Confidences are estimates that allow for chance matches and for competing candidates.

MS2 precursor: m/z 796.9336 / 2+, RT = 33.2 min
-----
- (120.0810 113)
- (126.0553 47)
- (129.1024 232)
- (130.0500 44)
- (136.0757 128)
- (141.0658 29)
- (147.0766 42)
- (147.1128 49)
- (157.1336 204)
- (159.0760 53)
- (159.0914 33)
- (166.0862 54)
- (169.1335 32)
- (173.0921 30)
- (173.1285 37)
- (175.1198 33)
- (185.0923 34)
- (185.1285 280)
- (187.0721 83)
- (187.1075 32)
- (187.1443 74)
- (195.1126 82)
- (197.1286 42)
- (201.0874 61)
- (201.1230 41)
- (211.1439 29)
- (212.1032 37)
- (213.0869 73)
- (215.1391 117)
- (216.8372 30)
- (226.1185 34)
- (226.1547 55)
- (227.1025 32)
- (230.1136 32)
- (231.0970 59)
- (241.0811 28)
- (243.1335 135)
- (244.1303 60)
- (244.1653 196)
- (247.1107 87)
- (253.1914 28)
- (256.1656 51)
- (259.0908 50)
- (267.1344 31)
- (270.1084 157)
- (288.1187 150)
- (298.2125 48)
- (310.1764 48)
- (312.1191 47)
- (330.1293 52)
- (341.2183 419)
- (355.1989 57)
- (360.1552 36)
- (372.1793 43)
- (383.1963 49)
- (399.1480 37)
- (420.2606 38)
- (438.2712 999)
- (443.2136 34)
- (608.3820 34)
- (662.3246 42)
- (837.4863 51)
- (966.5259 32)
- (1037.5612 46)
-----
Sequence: ALIEEAETQGLPPPK (secure)
Monoisotopic mass: 1591.8457 Da; Precursor error: +4.3 ppm; Matched intensity: 66%; Bond coverage: 10 of 14; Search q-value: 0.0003; Precursor neutral mass: 1591.853 Da; Order not fixed by the main ion series: A1-L2, T8-Q9, G10-L11
Matched peaks: 438.2712 is y4, 341.2183 is y3, 185.1285 is b2, 129.1024 is y1-H2O, 157.1336 is a2, 244.1653 is y2, 243.1335 is internal IE, 215.1391 is internal IE-CO, 195.1126 is internal PP, 213.0869 is internal ET-H2O, 201.0874 is internal EA, 231.0970 is internal ET, 226.1547 is y2-H2O, 330.1293 is internal EEA, 837.4863 is y8, 259.0908 is internal EE, 147.1128 is y1, 298.2125 is b3, 312.1191 is internal EEA-H2O, 1037.5612 is y10, 372.1793 is internal IEE, 420.2606 is y4-H2O, 212.1032 is internal TQ-H2O, 608.3820 is y6, 443.2136 is internal IEEA, 966.5259 is y9, 230.1136 is internal TQ, 173.0921 is internal EA-CO, 211.1439 is internal LP, 241.0811 is internal EE-H2O

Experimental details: Sample conditions: organism: Alternaria alternata; material: resting conidia. Protease for the digest: trypsin. Acquired on Q Exactive.